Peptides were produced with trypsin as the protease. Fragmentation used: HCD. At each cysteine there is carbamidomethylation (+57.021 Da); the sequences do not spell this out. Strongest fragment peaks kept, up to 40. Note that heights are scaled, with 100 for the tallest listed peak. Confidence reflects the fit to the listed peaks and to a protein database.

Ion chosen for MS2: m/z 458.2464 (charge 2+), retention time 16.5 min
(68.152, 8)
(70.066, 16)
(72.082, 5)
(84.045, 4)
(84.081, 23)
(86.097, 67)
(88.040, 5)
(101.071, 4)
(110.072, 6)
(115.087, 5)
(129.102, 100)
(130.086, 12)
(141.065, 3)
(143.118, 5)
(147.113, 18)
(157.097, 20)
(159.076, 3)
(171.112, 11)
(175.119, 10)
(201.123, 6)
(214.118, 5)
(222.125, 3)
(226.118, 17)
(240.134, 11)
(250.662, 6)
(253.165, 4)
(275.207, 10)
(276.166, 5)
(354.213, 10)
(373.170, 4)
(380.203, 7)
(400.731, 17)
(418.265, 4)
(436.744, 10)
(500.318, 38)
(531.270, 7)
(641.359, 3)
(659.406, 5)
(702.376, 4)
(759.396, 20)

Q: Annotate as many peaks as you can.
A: y1 +K at 147.113; y2 +K at 275.207; y4 +PQ at 500.318; y4^2 at 250.662; y6 +SD at 702.376; y7 +G at 759.396; y7^2 at 380.203; b1 +[+43.0058]-L at 157.097; b2 +G at 214.118; y1-17 at 130.086; a1 at 129.102; int PQ at 226.118; int PQK at 354.213; P immonium at 70.066; Q-17 immonium at 84.045; K-17 immonium at 84.081; L/I immonium at 86.097; D immonium at 88.040; Q immonium at 101.071

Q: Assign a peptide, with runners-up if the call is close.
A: [+43.0058]-LGSDPQKK, 0.95

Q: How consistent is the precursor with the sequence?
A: m/z calculated: 458.2483. Resulting error: -4.3 ppm.